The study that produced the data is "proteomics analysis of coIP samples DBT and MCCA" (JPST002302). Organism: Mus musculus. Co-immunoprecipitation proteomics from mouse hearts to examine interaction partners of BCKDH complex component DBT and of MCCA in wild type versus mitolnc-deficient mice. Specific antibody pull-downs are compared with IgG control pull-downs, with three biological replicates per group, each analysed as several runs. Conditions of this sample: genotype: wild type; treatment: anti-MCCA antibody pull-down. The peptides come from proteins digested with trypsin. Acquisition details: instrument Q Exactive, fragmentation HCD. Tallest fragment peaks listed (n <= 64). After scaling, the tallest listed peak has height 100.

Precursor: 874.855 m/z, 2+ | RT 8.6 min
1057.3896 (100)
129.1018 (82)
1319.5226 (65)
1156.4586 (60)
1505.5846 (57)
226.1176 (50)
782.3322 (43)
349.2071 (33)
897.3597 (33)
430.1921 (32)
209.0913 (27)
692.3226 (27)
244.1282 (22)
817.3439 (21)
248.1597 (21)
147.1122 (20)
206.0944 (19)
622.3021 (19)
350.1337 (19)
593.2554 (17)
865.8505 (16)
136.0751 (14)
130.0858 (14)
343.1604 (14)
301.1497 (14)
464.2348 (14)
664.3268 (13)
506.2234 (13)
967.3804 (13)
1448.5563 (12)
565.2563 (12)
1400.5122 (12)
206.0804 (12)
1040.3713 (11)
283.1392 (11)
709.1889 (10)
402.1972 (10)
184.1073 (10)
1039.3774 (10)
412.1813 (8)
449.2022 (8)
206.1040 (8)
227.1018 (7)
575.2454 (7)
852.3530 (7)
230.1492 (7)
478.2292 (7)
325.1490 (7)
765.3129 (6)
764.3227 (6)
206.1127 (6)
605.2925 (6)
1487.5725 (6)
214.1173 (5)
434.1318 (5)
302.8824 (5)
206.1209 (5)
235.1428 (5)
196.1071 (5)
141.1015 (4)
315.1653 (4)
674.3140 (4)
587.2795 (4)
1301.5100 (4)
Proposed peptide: DKGEYVC[Carbamidomethyl]DC[Carbamidomethyl]GTDTTK
Estimated confidence: firm
Next best: none
PTMs: carbamidomethylation on C7 and carbamidomethylation on C9 | Molecular formula: C69H109N19O30S2 | Intensity explained: 86% | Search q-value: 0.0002 | Protein match: Titin (Ttn, A2ASS6) | Protein positions: 13516-13530 | Protein's organism: Mus musculus | Measured neutral mass: 1747.695 Da | Residues the ladder does not order: G10-T11
Peak labels:
| m/z | ion |
|---|---|
| 129.10 | y1-H2O |
| 130.09 | y1-NH3 |
| 136.08 | imm(Y) |
| 147.11 | y1 |
| 226.12 | b2-H2O |
| 227.10 | b2-NH3 |
| 230.15 | y2-H2O |
| 244.13 | b2 |
| 248.16 | y2 |
| 283.14 | b3-H2O |
| 301.15 | b3 |
| 315.17 | int. KGE |
| 349.21 | y3 |
| 350.13 | int. GEY |
| 402.20 | a4 |
| 412.18 | b4-H2O |
| 430.19 | b4 |
| 434.13 | int. DC[Carbamidomethyl]GT |
| 449.20 | int. GEYV |
| 464.23 | y4 |
| 478.23 | int. KGEY |
| 565.26 | a5 |
| 575.25 | b5-H2O |
| 593.26 | b5 |
| 622.30 | y6 |
| 664.33 | a6 |
| 674.31 | b6-H2O |
| 692.32 | b6 |
| 764.32 | y7-H2O |
| 765.31 | y7-NH3 |
| 782.33 | y7 |
| 817.34 | y14²⁺ |
| 852.35 | b7 |
| 865.85 | precursor-H2O²⁺ |
| 897.36 | y8 |
| 967.38 | b8 |
| 1039.38 | y9-H2O |
| 1040.37 | y9-NH3 |
| 1057.39 | y9 |
| 1156.46 | y10 |
| 1301.51 | y11-H2O |
| 1319.52 | y11 |
| 1400.51 | b12 |
| 1448.56 | y12 |
| 1487.57 | y13-H2O |
| 1505.58 | y13 |